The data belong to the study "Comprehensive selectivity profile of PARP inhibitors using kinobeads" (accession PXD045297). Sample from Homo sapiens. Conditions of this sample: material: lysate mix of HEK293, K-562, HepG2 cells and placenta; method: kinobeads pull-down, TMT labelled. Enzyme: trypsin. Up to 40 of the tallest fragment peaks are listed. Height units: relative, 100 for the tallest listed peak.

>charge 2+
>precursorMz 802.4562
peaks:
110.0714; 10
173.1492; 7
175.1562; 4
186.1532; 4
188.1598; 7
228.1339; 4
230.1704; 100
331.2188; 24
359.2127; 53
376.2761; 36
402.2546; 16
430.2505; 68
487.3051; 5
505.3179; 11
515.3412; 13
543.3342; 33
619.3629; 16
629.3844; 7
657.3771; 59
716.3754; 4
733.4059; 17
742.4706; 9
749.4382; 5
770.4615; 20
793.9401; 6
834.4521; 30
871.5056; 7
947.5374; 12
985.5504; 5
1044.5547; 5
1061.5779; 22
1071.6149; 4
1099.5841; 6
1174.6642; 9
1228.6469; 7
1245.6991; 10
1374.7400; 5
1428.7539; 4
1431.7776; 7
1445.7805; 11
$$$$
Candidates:
1) [TMT6plex]-EAINITNNEK[TMT6plex]	high, 99%
PTMs: a TMT 6/10/11-plex tag on the N-terminus and a TMT 6/10/11-plex tag on K10 | Chemical formula: C63[13C]8H120N16[15N]2O23 | Theoretical neutral mass: 1602.8983 Da | Precursor mass error: -0.3 ppm | Explained intensity: 89% | Backbone bonds with an ion: 9 of 9
Interpreted peaks: 376.2761 y1 | 505.3179 y2 | 619.3629 y3 | 733.4059 y4 | 834.4521 y5 | 947.5374 y6 | 1061.5779 y7 | 1174.6642 y8 | 1245.6991 y9 | 359.2127 b1 | 430.2505 b2 | 543.3342 b3 | 657.3771 b4 | 770.4615 b5 | 871.5056 b6 | 985.5504 b7 | 1228.6469 b9 | 487.3051 y2-H2O | 716.3754 y4-NH3 | 1044.5547 y7-NH3 | 331.2188 a1 | 402.2546 a2 | 515.3412 a3 | 629.3844 a4 | 742.4706 a5 | 793.9401 p-NH3^2 | 228.1339 int(IN) | 230.1704 tag ion